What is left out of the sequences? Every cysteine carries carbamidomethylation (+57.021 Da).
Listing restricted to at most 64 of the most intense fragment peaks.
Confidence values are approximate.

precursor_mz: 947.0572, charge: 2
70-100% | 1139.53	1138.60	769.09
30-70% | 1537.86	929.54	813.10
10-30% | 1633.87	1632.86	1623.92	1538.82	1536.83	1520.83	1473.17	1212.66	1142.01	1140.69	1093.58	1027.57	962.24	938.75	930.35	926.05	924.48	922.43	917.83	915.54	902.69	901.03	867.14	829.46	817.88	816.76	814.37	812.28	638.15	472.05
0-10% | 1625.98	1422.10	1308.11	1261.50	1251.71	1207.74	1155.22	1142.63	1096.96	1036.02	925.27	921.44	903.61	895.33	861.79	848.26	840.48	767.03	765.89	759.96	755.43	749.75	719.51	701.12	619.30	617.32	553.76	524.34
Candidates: {"AVVSPSTLPQLLEALINK": "probable, 90%"}
Elemental formula: C86H149N21O26 | Calculated mass: 1892.0983 Da | Precursor mass error: +0.8 ppm | Share of listed intensity explained: 24% | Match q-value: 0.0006 | Protein: Anthranilate phosphoribosyltransferase (KP509_34G046000, A0A8T2QK40) | Protein positions: 59-76 | Species: Ceratopteris richardii | Measured neutral mass: 1892.100 Da
Fragment matches:
769.09: y14²⁺
1138.60: y10
1536.83: y14
1632.86: b16
1623.92: y15
1093.58: b11
755.43: b8
895.33: y8-H2O
1251.71: y11
617.32: y11-H2O²⁺

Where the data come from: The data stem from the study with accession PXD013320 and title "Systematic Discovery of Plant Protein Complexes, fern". Sample species: Ceratopteris richardii. The sample: run type: fraction series; material: frond extract; extract: native extract, size exclusion chromatography. The peptides come from proteins digested with trypsin. Instrument of acquisition: Orbitrap Fusion. The fragment scans are low resolution (about ±0.5 m/z).